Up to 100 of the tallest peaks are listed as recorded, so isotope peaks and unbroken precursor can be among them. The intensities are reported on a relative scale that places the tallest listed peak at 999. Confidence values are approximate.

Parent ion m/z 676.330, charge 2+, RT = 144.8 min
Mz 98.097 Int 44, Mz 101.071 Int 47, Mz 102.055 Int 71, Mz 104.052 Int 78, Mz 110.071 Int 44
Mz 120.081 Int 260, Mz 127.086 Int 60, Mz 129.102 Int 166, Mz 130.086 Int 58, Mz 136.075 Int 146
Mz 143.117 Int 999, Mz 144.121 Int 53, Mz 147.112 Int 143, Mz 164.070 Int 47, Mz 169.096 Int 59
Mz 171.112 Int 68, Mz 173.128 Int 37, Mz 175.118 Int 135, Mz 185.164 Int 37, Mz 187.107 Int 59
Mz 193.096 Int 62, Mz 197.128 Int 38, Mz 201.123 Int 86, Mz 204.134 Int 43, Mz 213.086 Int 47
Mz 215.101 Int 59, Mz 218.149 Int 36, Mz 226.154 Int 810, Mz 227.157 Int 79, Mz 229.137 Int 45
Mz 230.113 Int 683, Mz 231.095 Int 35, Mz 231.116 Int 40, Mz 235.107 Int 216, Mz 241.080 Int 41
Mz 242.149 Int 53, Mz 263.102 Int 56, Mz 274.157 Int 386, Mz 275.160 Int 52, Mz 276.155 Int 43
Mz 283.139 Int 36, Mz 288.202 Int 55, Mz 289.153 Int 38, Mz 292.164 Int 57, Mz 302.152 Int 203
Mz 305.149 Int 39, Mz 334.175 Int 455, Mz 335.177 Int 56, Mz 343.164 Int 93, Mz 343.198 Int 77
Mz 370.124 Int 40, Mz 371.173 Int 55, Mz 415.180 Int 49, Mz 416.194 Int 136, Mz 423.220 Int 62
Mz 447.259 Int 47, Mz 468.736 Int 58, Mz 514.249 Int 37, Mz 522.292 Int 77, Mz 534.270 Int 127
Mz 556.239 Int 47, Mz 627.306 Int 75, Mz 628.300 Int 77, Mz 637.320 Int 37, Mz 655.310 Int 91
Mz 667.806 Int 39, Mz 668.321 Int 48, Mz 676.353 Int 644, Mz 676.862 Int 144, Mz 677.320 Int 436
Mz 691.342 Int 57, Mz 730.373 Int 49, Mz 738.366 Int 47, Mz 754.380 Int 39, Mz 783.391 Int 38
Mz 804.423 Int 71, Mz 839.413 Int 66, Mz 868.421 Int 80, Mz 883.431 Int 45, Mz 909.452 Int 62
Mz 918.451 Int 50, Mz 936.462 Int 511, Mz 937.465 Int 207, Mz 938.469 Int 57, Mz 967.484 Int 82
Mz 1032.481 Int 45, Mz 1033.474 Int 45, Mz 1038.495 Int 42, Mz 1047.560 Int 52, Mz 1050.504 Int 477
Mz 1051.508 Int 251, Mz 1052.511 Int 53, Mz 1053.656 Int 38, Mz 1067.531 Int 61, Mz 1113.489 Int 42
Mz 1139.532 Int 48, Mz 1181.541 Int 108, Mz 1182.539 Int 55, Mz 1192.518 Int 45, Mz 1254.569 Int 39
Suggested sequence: (cam)-LMNPTTDVFEK, fairly confident, 85%
Molecular formula: C59H94N14O20S
Explained intensity: 42%
Cleavages seen: 10 of 10
Measured neutral mass: 1350.645 Da
Peak identities: {"102.055": "imm E", "104.052": "imm M", "120.081": "imm F", "129.102": "y1-H2O", "130.086": "y1-NH3", "143.117": "a1", "144.121": "a1 M+1", "147.112": "y1", "171.112": "b1", "274.157": "a2", "275.160": "a2 M+1", "276.155": "y2", "302.152": "b2", "415.180": "int(PTTD)", "416.194": "b3", "423.220": "y3", "468.736": "y8^2+", "514.249": "int(PTTDV)", "522.292": "y4", "637.320": "y5", "667.806": "precursor-NH3^2+", "738.366": "y6", "839.413": "y7", "918.451": "y8-H2O", "936.462": "y8", "937.465": "y8 M+1", "938.469": "y8 M+2", "1050.504": "y9", "1051.508": "y9 M+1", "1052.511": "y9 M+2", "1181.541": "y10", "1182.539": "y10 M+1"}

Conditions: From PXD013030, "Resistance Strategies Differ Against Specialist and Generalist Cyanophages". Recorded for this sample: organism: Synechococcus; treatment: cyanophage infection. The protease used was trypsin. The instrument was Q Exactive, and the fragmentation method was HCD.